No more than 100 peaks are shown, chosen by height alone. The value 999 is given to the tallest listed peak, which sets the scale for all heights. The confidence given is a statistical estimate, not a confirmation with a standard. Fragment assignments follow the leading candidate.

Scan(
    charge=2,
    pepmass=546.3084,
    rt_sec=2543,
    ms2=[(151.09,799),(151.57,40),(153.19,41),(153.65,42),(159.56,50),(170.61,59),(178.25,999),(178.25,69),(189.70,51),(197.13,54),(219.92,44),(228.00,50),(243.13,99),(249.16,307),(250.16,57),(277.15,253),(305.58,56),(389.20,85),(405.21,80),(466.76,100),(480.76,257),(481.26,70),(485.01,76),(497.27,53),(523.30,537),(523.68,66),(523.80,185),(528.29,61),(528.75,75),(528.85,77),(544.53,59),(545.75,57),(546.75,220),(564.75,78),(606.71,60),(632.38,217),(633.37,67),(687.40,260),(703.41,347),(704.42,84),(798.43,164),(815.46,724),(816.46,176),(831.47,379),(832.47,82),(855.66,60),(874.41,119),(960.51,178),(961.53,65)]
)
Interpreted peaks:
- y2-H2O, 243.13
- a2, 249.16
- a2 isotope, 250.16
- b2, 277.15
- y3, 389.20
- b3, 405.21
- b8++, 480.76
- b8++ isotope, 481.26
- b5, 632.38
- b5 isotope, 633.37
- y6, 687.40
- b6, 703.41
- b6 isotope, 704.42
- y7-NH3, 798.43
- y7, 815.46
- y7 isotope, 816.46
- b7, 831.47
- b7 isotope, 832.47
- b8, 960.51
Proposed peptide: LYQKVAQEI
How sure: confident, 99%
PTMs: none | Elemental formula: C50H82N12O15 | Share of listed intensity explained: 47% | Bonds covered: 6 of 8 | Source protein: Engulfment and cell motility protein 1 (ELMO1, Q92556) | Organism: Homo sapiens | Neutral mass: 1090.602 Da | Residues whose order the peaks leave open: L1-Y2, K4-V5

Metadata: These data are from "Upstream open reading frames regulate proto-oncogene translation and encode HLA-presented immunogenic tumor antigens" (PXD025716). The sample comes from Homo sapiens. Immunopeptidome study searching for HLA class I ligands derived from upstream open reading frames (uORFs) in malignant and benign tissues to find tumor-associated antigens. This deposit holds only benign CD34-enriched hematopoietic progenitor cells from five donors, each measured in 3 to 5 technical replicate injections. Sample details: material: CD34-enriched hematopoietic progenitor cells from mobilized blood; clinical group: benign (no hematological malignancy); extract: HLA class I peptides (W6/32 immunoaffinity); method: nano-LC-MS/MS, Orbitrap Fusion Lumos, CID, positive. Prep note: protease digestion skipped. Peptide fragmentation: CID.